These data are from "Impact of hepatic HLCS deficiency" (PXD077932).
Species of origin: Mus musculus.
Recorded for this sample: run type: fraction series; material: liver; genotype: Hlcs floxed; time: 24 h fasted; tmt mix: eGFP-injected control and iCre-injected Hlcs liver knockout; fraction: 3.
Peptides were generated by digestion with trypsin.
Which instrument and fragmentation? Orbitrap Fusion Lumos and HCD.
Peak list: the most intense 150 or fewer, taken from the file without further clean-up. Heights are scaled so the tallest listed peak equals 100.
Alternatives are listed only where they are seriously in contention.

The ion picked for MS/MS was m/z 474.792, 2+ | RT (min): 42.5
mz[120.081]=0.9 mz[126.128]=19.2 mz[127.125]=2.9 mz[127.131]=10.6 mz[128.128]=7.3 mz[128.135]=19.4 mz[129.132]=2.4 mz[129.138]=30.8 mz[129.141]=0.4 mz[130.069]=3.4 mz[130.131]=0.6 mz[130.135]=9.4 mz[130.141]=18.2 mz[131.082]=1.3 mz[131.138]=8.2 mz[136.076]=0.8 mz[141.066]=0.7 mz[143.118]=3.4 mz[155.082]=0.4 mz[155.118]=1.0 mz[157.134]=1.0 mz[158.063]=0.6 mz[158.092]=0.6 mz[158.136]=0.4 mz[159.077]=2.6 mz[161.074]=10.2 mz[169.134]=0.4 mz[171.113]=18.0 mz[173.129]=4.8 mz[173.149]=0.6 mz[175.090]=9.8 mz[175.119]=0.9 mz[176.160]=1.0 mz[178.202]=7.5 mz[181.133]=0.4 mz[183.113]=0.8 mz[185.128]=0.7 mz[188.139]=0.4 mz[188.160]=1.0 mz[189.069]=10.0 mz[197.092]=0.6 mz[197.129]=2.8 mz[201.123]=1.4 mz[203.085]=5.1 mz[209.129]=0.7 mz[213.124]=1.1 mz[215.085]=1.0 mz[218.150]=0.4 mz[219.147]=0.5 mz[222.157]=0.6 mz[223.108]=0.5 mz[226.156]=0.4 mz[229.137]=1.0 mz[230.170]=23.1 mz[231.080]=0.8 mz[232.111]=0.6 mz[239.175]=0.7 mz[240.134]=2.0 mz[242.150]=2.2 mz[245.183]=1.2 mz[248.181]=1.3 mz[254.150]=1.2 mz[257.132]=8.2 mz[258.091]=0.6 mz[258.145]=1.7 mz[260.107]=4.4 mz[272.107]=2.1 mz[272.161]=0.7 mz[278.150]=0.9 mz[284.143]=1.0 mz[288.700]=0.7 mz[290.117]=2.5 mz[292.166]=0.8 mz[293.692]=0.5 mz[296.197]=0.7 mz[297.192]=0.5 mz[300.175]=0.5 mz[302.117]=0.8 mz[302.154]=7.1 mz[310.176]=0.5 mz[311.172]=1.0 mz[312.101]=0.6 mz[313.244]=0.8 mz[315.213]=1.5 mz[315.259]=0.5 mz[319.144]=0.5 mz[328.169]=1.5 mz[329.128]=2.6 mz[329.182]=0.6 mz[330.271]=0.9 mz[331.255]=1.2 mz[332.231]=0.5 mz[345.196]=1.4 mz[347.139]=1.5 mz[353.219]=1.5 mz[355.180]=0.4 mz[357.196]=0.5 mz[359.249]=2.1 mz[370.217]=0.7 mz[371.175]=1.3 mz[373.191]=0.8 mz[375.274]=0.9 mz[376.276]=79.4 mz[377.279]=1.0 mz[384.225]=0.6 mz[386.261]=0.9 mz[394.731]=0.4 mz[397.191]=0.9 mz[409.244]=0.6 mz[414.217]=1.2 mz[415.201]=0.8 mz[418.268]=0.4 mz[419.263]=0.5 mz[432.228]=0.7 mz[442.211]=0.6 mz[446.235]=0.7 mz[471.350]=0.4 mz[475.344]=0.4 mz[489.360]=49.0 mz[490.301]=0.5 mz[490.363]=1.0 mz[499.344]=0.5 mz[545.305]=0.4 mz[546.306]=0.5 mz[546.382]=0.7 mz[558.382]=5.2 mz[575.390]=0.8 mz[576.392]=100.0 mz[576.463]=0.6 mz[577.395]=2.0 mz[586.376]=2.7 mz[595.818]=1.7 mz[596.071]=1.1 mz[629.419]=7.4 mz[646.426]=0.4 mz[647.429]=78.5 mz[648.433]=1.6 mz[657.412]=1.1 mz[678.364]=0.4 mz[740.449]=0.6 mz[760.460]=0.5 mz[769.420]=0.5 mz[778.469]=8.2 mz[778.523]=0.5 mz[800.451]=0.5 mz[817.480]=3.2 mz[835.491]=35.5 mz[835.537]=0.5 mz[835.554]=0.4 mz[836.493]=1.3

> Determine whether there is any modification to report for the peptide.
Yes, it is modified: a TMT 6/10/11-plex tag on K7.

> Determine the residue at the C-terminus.
Lysine, K.

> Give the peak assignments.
[(126.128, "tag reporter"), (127.125, "tag reporter"), (127.131, "tag reporter"), (128.128, "tag reporter"), (128.135, "tag reporter"), (129.132, "tag reporter"), (129.138, "tag reporter"), (129.141, "tag reporter"), (130.131, "tag reporter"), (130.135, "tag reporter"), (130.141, "tag reporter"), (131.082, "internal AS-CO"), (131.138, "tag reporter"), (141.066, "internal AS-H2O"), (143.118, "a2"), (159.077, "internal AS"), (161.074, "internal GM-CO"), (171.113, "b2"), (173.129, "internal SL-CO"), (175.090, "internal MA-CO"), (183.113, "internal SL-H2O"), (189.069, "internal GM"), (201.123, "internal SL"), (203.085, "internal MA"), (230.170, "whole tag"), (254.150, "internal ASL-H2O"), (260.107, "internal GMA"), (272.107, "internal MAS-H2O"), (272.161, "internal ASL"), (284.143, "b3-H2O"), (290.117, "internal MAS"), (302.154, "b3"), (315.213, "y4-H2O++"), (345.196, "a4"), (347.139, "internal GMAS"), (355.180, "b4-H2O"), (359.249, "y1-NH3"), (373.191, "b4"), (376.276, "y1"), (377.279, "y1 iso1"), (409.244, "y6-H2O++"), (442.211, "b5-H2O"), (471.350, "y2-H2O"), (489.360, "y2"), (490.363, "y2 iso1"), (558.382, "y3-H2O"), (576.392, "y3"), (577.395, "y3 iso1"), (629.419, "y4-H2O"), (647.429, "y4"), (648.433, "y4 iso1"), (760.460, "y5-H2O"), (778.469, "y5"), (817.480, "y6-H2O"), (835.491, "y6"), (836.493, "y6 iso1")]

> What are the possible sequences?
IGMASLK(tmt)
Probability: 98%

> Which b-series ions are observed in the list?
b2, b3 and b4.

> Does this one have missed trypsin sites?
No missed cleavages.

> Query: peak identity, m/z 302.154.
The ion observed at m/z 302.154 is b3. It represents the first 3 residues (IGM), charge 1+.